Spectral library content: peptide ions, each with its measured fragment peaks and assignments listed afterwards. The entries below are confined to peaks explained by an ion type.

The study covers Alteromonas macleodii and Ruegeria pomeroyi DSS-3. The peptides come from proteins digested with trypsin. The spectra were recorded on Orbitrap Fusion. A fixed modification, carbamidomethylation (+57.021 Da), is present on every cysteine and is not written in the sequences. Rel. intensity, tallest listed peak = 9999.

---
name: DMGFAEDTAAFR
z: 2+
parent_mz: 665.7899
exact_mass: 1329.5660
peakList:
  158.092: 756  # y1-17
  175.119: 3579  # y1
  177.102: 2278  # int GF-28
  201.086: 701  # int AE
  205.097: 1611  # int GF
  219.079: 8637  # a2
  247.074: 6127  # b2
  276.134: 562  # int GFA
  304.096: 6157  # b3
  305.160: 737  # y2-17
  322.186: 794  # y2
  393.223: 912  # y3
  464.261: 788  # y4
  565.309: 4455  # y5
  680.335: 3916  # y6
  809.377: 4812  # y7
  880.415: 9999  # y8
  1027.482: 1725  # y9
  1084.504: 5087  # y10
Reliability: 99%

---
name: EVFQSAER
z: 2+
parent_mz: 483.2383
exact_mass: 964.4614
peakList:
  158.092: 756  # y1-17
  175.119: 4917  # y1
  201.123: 8564  # a2
  211.107: 1125  # b2-18
  229.117: 1816  # b2
  276.134: 1949  # int FQ
  286.643: 882  # y5-18(2+)
  304.161: 1135  # y2
  358.174: 861  # b3-18
  360.668: 918  # y6-17(2+)
  375.198: 1870  # y3
  462.230: 9999  # y4
  572.278: 1312  # y5-18
  573.263: 3562  # b5-18
  590.288: 5898  # y5
  737.356: 9018  # y6
Reliability: 99%